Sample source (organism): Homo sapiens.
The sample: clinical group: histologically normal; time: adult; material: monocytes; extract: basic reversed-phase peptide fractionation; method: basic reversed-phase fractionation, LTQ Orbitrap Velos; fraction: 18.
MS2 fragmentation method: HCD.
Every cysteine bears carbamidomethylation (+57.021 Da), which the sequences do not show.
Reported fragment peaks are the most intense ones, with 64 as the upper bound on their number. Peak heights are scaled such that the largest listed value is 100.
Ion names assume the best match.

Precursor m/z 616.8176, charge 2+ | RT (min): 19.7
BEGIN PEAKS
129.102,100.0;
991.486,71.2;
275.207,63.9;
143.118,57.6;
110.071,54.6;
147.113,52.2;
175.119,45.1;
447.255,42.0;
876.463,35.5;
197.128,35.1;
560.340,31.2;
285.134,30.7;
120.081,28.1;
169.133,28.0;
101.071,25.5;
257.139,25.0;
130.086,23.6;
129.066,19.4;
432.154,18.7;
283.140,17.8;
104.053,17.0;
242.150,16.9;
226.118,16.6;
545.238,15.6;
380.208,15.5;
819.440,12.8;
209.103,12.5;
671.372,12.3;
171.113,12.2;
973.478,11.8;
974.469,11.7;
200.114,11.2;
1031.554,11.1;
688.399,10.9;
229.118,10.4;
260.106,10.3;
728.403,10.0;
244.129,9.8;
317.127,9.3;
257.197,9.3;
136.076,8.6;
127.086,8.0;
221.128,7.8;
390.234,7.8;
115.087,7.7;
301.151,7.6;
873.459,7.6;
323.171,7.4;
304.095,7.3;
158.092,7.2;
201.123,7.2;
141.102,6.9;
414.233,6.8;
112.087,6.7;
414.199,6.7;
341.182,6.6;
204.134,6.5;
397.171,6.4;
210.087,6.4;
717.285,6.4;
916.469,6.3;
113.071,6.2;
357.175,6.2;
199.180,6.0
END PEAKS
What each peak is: y1 (147.11), y2 (275.21), y3 (390.23), y4 (447.26), y5 (560.34), y6 (688.40), y7 (819.44), y8 (876.46), y9 (991.49), b2 (129.07), b3 (242.15), b4 (357.18), b5 (414.20), b6 (545.24), y1-H2O (129.10), y1-NH3 (130.09), y2-H2O (257.20), y6-NH3 (671.37), y9-H2O (973.48), y9-NH3 (974.47), b5-NH3 (397.17), a2 (101.07), int GL-CO (143.12), int GL (171.11), int LN(+0.98)-CO (201.12), int LN(+0.98) (229.12), int DK (244.13), int MQ (260.11), int GDK (301.15), int N(+0.98)GM (304.10), int GMQ (317.13), int LGDK (414.23), int N(+0.98)GMQ (432.15), imm(M) (104.05)
Plausible peptides:
1) AGLN(+0.98)GMQLGDKK | 99%
Precursor mass error: -2.0 ppm | Intensity explained: 63% | Bonds covered: 10 of 11 | Source protein: Splicing factor U2AF 65 kDa subunit (U2AF2, P26368) | Position in protein: 318-329 | Organism: Homo sapiens | Observed mass: 1231.621 Da